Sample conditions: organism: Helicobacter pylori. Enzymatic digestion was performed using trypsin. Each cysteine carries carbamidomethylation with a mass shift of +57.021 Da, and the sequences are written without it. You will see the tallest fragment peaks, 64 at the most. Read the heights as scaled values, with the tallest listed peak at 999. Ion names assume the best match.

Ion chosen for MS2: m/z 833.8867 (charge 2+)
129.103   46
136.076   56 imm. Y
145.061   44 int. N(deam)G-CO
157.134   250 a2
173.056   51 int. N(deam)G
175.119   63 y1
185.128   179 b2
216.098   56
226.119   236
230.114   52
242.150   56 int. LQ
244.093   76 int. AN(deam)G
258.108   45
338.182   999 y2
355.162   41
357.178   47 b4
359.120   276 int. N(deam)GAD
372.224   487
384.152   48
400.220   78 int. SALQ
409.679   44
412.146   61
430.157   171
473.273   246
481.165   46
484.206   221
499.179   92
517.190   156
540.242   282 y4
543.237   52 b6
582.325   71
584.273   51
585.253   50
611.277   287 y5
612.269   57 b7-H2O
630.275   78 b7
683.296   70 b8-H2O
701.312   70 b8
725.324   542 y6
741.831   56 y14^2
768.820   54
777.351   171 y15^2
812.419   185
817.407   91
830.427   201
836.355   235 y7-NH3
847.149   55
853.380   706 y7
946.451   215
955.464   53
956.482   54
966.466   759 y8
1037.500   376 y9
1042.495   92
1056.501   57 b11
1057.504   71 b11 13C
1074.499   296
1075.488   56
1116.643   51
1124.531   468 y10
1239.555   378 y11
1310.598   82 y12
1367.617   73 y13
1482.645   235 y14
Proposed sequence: IAN(deam)GADSALQNASDYR
Conf.: very strong
Modifications: deamidation on N3
Molecular formula: C68H107N21O28
Calculated monoisotopic mass: 1665.7594 Da
Precursor mass error: -0.4 ppm
Share of listed intensity explained: 67%
Source protein: Uncharacterized MscS family protein jhp_0969 (jhp_0969, Q9ZKG7)
Position in protein: 515-530
Taxon: Helicobacter pylori
Neutral mass: 1665.759 Da
Stretches of unproven order: S13-D14